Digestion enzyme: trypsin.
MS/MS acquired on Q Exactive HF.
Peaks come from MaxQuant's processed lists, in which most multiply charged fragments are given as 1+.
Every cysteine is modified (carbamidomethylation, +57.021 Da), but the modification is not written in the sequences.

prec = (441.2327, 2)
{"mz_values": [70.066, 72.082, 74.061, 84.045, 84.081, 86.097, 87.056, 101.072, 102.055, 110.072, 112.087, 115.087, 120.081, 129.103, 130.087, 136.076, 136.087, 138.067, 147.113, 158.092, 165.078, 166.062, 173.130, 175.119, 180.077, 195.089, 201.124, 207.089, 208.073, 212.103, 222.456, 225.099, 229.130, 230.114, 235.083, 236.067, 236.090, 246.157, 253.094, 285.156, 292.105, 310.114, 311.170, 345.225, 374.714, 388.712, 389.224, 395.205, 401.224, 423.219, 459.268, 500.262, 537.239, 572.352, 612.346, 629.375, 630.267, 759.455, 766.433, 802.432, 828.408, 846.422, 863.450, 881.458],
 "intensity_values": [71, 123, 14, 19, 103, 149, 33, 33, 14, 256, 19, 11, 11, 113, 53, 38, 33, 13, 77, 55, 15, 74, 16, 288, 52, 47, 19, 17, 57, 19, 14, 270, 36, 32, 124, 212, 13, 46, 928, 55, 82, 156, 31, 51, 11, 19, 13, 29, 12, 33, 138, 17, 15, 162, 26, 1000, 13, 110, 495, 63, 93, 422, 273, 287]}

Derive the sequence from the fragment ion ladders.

With m/z 441.2327 and charge 2+, the precursor has a neutral mass of 880.451 Da.

With water plus a proton (19.018) as the starting point, the y ladder from the C-terminus reads:
y1 175.119: +156.101 = R
y2 246.157: +71.038 = A
y3 345.225: +99.068 = V
y4 459.268: +114.043 = N
y5 572.352: +113.084 = L/I
y6 629.375: +57.023 = G
y7 766.433: +137.058 = H
Intact peptide (MH+) less the final y ion: 115.03 = D

b ladder from the N-terminus, baseline proton = 1.007:
b2 253.094: +252.087 = a gap consistent with D + H
b3 310.114: +57.020 = G
b5 537.239: +227.125 = a gap consistent with A + R, or L/I + N, or Q + V
End of the b ladder to MH+ - H2O: 326.21 = unidentified residues

Spectrum assigned to DHGLNVAR (calc. 880.452 Da). The steps do not tell L from I, so the letters chosen there are not shown by the ladders.

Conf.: almost certain
Annotated peaks: {"immonium V": 72.082, "immonium L/I": 86.097, "immonium N": 87.056, "immonium H": 110.072, "immonium R-NH3": 112.087, "y1-NH3": 158.092, "y1": 175.119, "internal HG": 195.089, "b4^2": 212.103, "a2": 225.099, "y2-NH3": 229.130, "b2-H2O": 235.083, "y2": 246.157, "b2": 253.094, "internal GLN": 285.156, "b3-H2O": 292.105, "b3": 310.114, "y3": 345.225, "y4": 459.268, "b5": 537.239, "y5": 572.352, "y6-NH3": 612.346, "y6": 629.375, "y7": 766.433, "prec": 881.458}